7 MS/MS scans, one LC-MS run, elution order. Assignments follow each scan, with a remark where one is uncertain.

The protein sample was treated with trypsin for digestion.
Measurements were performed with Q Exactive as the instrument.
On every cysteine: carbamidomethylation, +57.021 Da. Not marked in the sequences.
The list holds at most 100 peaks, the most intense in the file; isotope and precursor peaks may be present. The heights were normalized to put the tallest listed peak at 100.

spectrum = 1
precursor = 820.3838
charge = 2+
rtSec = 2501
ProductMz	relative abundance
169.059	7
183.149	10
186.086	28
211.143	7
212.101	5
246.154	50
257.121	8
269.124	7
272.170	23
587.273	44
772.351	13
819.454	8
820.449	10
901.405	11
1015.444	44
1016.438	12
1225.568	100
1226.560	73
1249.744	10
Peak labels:
y2	246.154
y5	587.273
y7	772.351
y8	901.405
y9	1015.444
y11	1225.568
b2	186.086
b3	257.121
b2-NH3	169.059
internal PI-CO	183.149
internal PI	211.143
Putative IDs: {"ANAGTPINENAPEDAR": "confident"}
Chemical formula: C66H106N22O27 | Precursor error: -4.1 ppm | Measured neutral mass: 1638.753 Da

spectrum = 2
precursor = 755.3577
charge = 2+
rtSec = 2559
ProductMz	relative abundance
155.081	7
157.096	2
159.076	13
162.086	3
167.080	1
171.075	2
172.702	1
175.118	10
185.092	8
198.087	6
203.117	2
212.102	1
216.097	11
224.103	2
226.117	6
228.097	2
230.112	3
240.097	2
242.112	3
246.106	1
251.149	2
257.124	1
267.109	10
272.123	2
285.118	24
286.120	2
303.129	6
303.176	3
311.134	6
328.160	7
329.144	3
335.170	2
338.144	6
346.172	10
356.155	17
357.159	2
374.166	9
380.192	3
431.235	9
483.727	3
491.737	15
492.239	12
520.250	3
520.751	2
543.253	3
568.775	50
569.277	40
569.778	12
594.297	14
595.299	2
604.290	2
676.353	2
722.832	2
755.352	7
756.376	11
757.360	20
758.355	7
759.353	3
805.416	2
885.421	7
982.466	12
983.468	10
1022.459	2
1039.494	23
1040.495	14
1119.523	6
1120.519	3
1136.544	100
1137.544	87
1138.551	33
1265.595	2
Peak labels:
y1	175.118
y2	303.176
y3	431.235
y4	594.297
y5	757.360
y6	885.421
y7	982.466
y7 2+	491.737
y8	1039.494
y8 2+	520.250
y9	1136.544
y9 2+	568.775
y10 2+	604.290
b2	159.076
b3	246.106
b4	303.129
b5	374.166
y8-NH3	1022.459
y9-NH3	1119.523
b3-H2O	228.097
b4-H2O	285.118
b5-H2O	356.155
a5	346.172
precursor 2+	755.352
internal PG	155.081
internal ASG-H2O	198.087
internal ASG	216.097
internal PQ	226.117
internal QQ	257.124
internal PGPQ	380.192
internal PGPQY	543.253
b4-H2O iso1	286.120
b5-H2O iso1	357.159
y7 2+ iso1	492.239
y8 2+ iso1	520.751
y9 2+ iso1	569.277
y9 2+ iso2	569.778
y4 iso1	595.299
y7 iso1	983.468
y8 iso1	1040.495
y9-NH3 iso1	1120.519
y9 iso1	1137.544
y9 iso2	1138.551
Putative IDs: {"SASGAPGPQYYQQR": "confident"}
Chemical formula: C65H96N20O22 | Precursor error: +0.0 ppm | Measured neutral mass: 1508.701 Da

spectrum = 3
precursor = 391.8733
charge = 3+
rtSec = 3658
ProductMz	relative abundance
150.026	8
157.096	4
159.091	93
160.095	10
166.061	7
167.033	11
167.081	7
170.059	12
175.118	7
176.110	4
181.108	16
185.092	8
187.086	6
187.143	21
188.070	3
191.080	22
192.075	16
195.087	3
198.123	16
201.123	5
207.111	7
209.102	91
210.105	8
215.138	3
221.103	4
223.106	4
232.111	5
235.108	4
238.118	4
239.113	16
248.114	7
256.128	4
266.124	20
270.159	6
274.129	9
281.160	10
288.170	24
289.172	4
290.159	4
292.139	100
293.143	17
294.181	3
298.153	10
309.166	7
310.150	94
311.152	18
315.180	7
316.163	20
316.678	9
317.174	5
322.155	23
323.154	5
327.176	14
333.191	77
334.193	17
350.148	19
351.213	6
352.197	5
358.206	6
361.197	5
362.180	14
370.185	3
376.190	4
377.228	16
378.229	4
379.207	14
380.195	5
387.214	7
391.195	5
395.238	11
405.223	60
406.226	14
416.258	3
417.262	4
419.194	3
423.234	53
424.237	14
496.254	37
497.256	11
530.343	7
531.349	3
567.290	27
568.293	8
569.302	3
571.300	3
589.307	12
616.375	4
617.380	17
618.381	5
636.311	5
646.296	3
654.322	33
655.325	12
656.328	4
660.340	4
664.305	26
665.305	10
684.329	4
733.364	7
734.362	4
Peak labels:
y2	333.191
y3	496.254
y4	567.290
y5	654.322
y6 2+	376.190
b2	209.102
b3	310.150
b4	423.234
y2-H2O	315.180
y2-NH3	316.163
y5-H2O	636.311
y6-H2O	733.364
b3-H2O	292.139
b4-H2O	405.223
b6-H2O	589.307
b7-H2O	660.340
a2	181.108
a4	395.238
internal PS-CO	157.096
internal PS-H2O	167.081
internal PS	185.092
internal TI-CO	187.143
internal AY-CO	207.111
internal TI	215.138
internal HT-H2O	221.103
internal AY	235.108
internal PSA-H2O	238.118
internal HT	239.113
internal PSA	256.128
internal YW-CO	322.155
internal YW	350.148
internal HTI	352.197
internal PSAY	419.194
W immonium	159.091
W immonium iso1	160.095
b2 iso1	210.105
b3-H2O iso1	293.143
b3 iso1	311.152
y2 iso1	334.193
b4-H2O iso1	406.226
b4 iso1	424.237
y3 iso1	497.256
y4 iso1	568.293
y4 iso2	569.302
y5 iso1	655.325
y5 iso2	656.328
y6-H2O iso1	734.362
Putative IDs: {"AHTIPSAYWK": "confident"}
Chemical formula: C56H80N14O14 | Precursor error: +0.2 ppm | Measured neutral mass: 1172.598 Da

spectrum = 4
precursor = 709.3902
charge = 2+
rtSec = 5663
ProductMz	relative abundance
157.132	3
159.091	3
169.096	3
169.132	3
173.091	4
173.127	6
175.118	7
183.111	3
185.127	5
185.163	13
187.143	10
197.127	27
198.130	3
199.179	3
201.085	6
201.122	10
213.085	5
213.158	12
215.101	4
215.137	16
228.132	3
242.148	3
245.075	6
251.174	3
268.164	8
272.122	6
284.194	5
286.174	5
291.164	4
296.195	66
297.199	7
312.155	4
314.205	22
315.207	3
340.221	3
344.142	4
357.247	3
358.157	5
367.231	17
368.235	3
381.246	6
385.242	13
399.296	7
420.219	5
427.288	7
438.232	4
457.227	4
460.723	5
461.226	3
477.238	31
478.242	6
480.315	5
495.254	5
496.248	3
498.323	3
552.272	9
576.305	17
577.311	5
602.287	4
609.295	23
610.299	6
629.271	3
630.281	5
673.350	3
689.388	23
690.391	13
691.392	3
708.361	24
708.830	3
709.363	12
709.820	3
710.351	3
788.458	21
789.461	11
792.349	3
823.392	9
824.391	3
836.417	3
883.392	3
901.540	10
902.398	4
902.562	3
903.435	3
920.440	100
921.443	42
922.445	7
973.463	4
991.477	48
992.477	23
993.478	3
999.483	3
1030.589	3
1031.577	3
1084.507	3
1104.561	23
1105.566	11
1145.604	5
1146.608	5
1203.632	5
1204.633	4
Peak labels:
y3	291.164
y4	438.232
y5	495.254
y6	552.272
y7	609.295
y9	823.392
y10	920.440
y10 2+	460.723
y11	991.477
y11 2+	496.248
y12	1104.561
y13	1203.632
b2	215.137
b3	314.205
b4	427.288
b5	498.323
y4-H2O	420.219
y5-H2O	477.238
y11-H2O	973.463
b2-H2O	197.127
b3-H2O	296.195
b5-H2O	480.315
a2	187.143
a4	399.296
internal IA-CO	157.132
internal AP	169.096
internal TV-CO	173.127
internal TV-H2O	183.111
internal IA	185.127
internal VI-CO	185.163
internal TV	201.122
internal PD	213.085
internal VI	213.158
internal DV	215.101
internal DVG	272.122
internal VIA	284.194
internal PDV	312.155
internal VIAP	381.246
internal TVIA	385.242
b2-H2O iso1	198.130
b3-H2O iso1	297.199
b3 iso1	315.207
y10 2+ iso1	461.226
y5-H2O iso1	478.242
y7 iso1	610.299
y9 iso1	824.391
y10 iso1	921.443
y10 iso2	922.445
y11 iso1	992.477
y11 iso2	993.478
y12 iso1	1105.566
y13 iso1	1204.633
Putative IDs: {"LTVIAPDVGGGFGSK": "confident"}
Chemical formula: C64H104N16O20 | Precursor error: +3.2 ppm | Measured neutral mass: 1416.766 Da

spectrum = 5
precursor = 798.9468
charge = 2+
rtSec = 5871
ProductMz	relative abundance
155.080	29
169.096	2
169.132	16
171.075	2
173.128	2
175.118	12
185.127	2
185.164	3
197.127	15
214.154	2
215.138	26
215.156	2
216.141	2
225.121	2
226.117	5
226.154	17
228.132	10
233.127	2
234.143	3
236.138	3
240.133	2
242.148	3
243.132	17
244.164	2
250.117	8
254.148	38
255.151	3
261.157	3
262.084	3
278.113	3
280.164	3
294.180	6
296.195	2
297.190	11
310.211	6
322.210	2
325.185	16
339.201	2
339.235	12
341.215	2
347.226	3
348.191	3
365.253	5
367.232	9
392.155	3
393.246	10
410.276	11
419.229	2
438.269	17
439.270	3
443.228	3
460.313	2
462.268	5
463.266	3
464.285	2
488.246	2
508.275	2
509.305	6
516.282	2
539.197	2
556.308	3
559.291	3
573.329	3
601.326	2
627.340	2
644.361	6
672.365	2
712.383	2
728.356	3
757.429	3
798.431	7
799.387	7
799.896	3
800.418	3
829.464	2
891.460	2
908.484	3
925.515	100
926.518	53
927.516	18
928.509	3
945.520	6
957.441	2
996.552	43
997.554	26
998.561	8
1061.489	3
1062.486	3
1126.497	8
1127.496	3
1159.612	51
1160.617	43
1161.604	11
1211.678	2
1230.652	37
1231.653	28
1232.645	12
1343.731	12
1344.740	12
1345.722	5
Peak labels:
y1	175.118
y4	516.282
y6	757.429
y8	925.515
y9	996.552
y10	1159.612
y11	1230.652
y12	1343.731
b2	155.080
b3	254.148
b4	367.232
b5	438.269
b6	601.326
b7	672.365
y8-NH3	908.484
b3-H2O	236.138
a3	226.154
a4	339.235
a5	410.276
internal AP	169.096
internal PV-CO	169.132
internal LA	185.127
internal PV	197.127
internal IQ-CO	214.154
internal NL	228.132
internal APA	240.133
internal IQ	242.148
internal PVL	310.211
internal LAY	348.191
internal LAYA	419.229
b3 iso1	255.151
b5 iso1	439.270
y8 iso1	926.518
y8 iso2	927.516
y9 iso1	997.554
y9 iso2	998.561
y10 iso1	1160.617
y11 iso1	1231.653
y12 iso1	1344.740
Putative IDs: {"GPVLAYAPAIQNNLR": "confident"}
Chemical formula: C72H117N21O20 | Precursor error: +0.4 ppm | Measured neutral mass: 1595.879 Da

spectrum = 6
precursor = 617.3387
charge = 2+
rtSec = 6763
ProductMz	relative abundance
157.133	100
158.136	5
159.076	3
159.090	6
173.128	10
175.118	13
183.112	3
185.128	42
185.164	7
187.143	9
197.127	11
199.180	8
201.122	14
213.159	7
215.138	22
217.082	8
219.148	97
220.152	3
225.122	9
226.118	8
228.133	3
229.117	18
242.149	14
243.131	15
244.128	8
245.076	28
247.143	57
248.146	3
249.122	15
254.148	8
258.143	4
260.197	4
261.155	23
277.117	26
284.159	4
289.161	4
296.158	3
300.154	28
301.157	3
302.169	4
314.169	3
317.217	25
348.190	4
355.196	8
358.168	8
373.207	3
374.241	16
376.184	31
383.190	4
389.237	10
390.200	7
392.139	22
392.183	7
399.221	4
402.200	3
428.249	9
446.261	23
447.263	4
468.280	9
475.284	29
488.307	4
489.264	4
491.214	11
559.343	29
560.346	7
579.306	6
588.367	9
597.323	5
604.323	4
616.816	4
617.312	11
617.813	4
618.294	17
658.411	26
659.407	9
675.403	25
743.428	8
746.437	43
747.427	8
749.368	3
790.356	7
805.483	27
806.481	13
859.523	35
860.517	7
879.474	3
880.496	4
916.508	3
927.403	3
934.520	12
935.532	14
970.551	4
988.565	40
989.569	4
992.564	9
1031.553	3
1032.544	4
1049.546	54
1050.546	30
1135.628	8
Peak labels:
y2	260.197
y3	317.217
y4	446.261
y5	559.343
y6	658.411
y7	805.483
y8	934.520
y9	1049.546
b2	185.128
b3	300.154
y4-H2O	428.249
y8-H2O	916.508
a2	157.133
internal EFV	376.184
internal VIEG	399.221
internal DEFV	491.214
a2 iso1	158.136
b3 iso1	301.157
y4 iso1	447.263
y5 iso1	560.346
y7 iso1	806.481
y9 iso1	1050.546
Putative IDs: {"ALDEFVIEGIK": "confident"}
Chemical formula: C57H92N12O18 | Precursor error: -1.9 ppm | Measured neutral mass: 1232.663 Da

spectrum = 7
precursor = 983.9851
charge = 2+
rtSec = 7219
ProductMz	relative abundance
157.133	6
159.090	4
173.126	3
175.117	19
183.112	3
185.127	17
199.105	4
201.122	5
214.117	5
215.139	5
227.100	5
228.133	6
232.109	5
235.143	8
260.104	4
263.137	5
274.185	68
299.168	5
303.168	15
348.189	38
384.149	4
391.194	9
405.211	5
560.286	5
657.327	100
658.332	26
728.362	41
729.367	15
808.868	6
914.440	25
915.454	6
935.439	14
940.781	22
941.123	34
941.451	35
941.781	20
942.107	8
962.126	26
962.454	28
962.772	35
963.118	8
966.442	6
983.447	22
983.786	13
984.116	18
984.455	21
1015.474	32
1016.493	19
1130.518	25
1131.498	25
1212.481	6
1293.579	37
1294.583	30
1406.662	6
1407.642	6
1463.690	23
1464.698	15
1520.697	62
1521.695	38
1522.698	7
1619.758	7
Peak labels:
y1	175.117
y2	274.185
y7	657.327
y8	728.362
y9	914.440
y11	1130.518
y12	1293.579
y13	1406.662
y14	1463.690
y15	1520.697
y16	1619.758
b2	185.127
b3	348.189
a2	157.133
internal VGG	214.117
internal GGL	228.133
internal YV-CO	235.143
internal YV	263.137
internal PGGGD	384.149
internal GGLY	391.194
W immonium	159.090
y7 iso1	658.332
y8 iso1	729.367
y12 iso1	1294.583
y14 iso1	1464.698
y15 iso1	1521.695
y15 iso2	1522.698
Putative IDs: {"ALYVGGLYDTWAPGGGDVR": "likely", "AIYVGGLYDTWAPGGGDVR": "unlikely"}
Measured neutral mass: 1965.956 Da